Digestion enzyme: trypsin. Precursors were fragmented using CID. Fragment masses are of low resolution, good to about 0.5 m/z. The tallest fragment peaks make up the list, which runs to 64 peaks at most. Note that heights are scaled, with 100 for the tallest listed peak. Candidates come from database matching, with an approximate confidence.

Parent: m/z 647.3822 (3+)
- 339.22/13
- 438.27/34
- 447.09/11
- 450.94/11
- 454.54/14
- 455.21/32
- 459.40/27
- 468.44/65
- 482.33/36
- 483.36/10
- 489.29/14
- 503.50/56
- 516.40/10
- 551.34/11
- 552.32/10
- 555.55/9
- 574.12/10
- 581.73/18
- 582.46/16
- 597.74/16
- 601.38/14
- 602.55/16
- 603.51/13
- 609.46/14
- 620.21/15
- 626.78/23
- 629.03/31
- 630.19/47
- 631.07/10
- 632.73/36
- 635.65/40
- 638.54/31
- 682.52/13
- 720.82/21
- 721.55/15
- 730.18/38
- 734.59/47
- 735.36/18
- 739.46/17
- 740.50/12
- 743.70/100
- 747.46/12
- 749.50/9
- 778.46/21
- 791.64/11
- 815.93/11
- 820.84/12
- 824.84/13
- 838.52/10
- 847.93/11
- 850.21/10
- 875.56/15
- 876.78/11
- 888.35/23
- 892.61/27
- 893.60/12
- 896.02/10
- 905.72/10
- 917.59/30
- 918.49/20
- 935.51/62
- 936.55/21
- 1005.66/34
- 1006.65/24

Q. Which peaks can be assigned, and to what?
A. 482.33 -> y4 | 682.52 -> y6 | 739.46 -> y7 | 838.52 -> y8 | 935.51 -> y9 | 468.44 -> y9(2+) | 638.54 -> y12(2+) | 743.70 -> y14(2+) | 455.21 -> b5 | 778.46 -> b8 | 1005.66 -> b10 | 503.50 -> b10(2+) | 601.38 -> b12(2+) | 630.19 -> b13(2+) | 730.18 -> b15(2+) | 847.93 -> b17(2+) | 892.61 -> b9 or y17(2+) | 483.36 -> y4 isotope | 936.55 -> y9 isotope | 1006.65 -> b10 isotope

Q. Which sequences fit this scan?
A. VGNALPLINIPVGTVVHNI, confident, 99%